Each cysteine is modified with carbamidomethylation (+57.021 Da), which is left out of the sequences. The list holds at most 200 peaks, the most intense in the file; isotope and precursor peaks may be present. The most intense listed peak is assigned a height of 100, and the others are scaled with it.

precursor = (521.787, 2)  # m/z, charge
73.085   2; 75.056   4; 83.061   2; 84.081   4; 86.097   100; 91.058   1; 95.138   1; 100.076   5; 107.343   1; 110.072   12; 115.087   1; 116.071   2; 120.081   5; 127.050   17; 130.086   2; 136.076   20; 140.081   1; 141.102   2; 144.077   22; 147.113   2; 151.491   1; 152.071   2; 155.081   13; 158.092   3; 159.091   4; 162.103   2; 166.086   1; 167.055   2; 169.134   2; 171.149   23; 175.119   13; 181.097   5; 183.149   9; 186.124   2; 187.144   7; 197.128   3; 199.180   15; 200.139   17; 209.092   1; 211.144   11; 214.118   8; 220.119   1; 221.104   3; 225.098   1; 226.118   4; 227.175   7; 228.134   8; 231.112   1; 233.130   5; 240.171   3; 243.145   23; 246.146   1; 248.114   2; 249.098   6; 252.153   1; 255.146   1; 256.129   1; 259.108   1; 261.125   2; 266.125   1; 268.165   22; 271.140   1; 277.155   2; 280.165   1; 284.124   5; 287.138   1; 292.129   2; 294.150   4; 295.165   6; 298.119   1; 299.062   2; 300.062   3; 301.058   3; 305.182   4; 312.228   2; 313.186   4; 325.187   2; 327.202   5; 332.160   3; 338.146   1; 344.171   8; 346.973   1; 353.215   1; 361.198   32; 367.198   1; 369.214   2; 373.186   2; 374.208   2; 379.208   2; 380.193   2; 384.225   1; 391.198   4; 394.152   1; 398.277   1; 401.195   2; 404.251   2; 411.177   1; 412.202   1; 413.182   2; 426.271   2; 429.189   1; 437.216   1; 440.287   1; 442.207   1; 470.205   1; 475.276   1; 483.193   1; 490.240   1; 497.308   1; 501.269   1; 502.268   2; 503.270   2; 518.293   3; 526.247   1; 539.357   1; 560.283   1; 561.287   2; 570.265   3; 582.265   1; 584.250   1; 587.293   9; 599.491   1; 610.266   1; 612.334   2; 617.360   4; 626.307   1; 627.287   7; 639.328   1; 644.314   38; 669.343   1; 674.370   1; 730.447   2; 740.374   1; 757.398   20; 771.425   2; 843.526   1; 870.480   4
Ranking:
1. ATILGPEWR (prob. 0.99)
Modified residues: none
Explained intensity: 47%
Bonds covered: 7 of 8
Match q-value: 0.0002
Source protein: Elongation factor 1-gamma 2 (TEF4, P36008)
Organism: Saccharomyces cerevisiae
Measured neutral mass: 1041.559 Da
Interpreted peaks: imm(L/I) = 86.097; b2-H2O = 155.081; y1-NH3 = 158.092; imm(W) = 159.091; y1 = 175.119; int. IL-CO = 199.180; int. IL = 227.175; b3-H2O = 268.165; int. GPE = 284.124; y4++ = 294.150; y2-NH3 = 344.171; y2 = 361.198; int. PEW = 413.182; int. GPEW = 470.205; y3 = 490.240; y4-NH3 = 570.265; y4 = 587.293; y5-H2O = 626.307; y5-NH3 = 627.287; y5 = 644.314; y6-NH3 = 740.374; y6 = 757.398; y7 = 870.480

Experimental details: In terms of species, the sample is from Saccharomyces cerevisiae. Sample conditions: medium: YPD. Digestion enzyme: trypsin. Acquired on Q Exactive HF.